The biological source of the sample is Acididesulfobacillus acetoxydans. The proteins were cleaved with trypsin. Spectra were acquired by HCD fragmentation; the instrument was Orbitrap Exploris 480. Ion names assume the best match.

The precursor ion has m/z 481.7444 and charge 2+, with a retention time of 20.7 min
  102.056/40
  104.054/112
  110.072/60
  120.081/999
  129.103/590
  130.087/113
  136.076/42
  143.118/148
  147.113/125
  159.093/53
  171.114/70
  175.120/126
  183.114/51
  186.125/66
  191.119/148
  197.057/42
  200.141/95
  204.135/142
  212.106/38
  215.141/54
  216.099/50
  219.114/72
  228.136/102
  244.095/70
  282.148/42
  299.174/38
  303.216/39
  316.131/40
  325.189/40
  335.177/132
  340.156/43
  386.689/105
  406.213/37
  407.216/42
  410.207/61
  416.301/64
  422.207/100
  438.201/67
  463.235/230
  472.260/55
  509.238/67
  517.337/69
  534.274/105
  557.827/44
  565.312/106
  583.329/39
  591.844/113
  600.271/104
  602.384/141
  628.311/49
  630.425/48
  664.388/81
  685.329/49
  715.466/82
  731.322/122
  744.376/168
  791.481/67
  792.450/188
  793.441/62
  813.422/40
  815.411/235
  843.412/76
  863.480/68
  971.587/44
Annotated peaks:
m/z 147.11: y1
m/z 204.14: y2
m/z 335.18: y3
m/z 406.21: y4
m/z 463.24: y5
m/z 534.27: y6
m/z 744.38: y8
m/z 815.41: y9
m/z 219.11: b2
m/z 316.13: b3
m/z 628.31: b7
m/z 129.10: y1-H2O
m/z 130.09: y1-NH3
m/z 186.13: y2-H2O
m/z 191.12: a2
m/z 282.15: internal AD[-18.0106]I
m/z 104.05: Imm-M
m/z 120.08: Imm-F
Best hit: FAD[-18.0106]IAGAMGK (fairly confident)
Elemental formula: C43H67N11O12S
Calculated mass: 961.4691 Da
Mass error: +5.3 ppm
Explained intensity: 51%
Protein match: 1,3-propanediol dehydrogenase (DEACI_0773, A0A8S0VVU0)
Protein positions: 304-313
Protein's organism: Acididesulfobacillus acetoxydans
Precursor neutral mass: 961.474 Da
Order taken from the database: none